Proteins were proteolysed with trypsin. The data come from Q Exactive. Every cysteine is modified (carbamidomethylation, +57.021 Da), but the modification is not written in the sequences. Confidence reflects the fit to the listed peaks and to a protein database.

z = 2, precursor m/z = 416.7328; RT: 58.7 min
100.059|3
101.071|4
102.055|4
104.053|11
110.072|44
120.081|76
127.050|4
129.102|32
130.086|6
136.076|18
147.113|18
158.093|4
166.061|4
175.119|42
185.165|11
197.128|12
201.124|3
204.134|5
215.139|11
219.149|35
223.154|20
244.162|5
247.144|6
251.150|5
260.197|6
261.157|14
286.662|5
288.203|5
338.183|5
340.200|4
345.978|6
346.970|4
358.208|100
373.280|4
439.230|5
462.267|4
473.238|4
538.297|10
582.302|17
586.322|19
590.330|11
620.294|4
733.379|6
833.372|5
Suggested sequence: VFLDPGGK
Match confidence: 0.99
Modified residues: none
Elemental formula: C39H61N9O11
Error: +2.4 ppm
Share of listed intensity explained: 51%
Cleavages seen: 6 of 7
Ions assigned: 147.113 y1, 204.134 y2, 261.157 y3, 358.208 y4, 473.238 y5, 586.322 y6, 247.144 b2, 129.102 y1-H2O, 130.086 y1-NH3, 340.200 y4-H2O, 219.149 a2, 120.081 imm(F)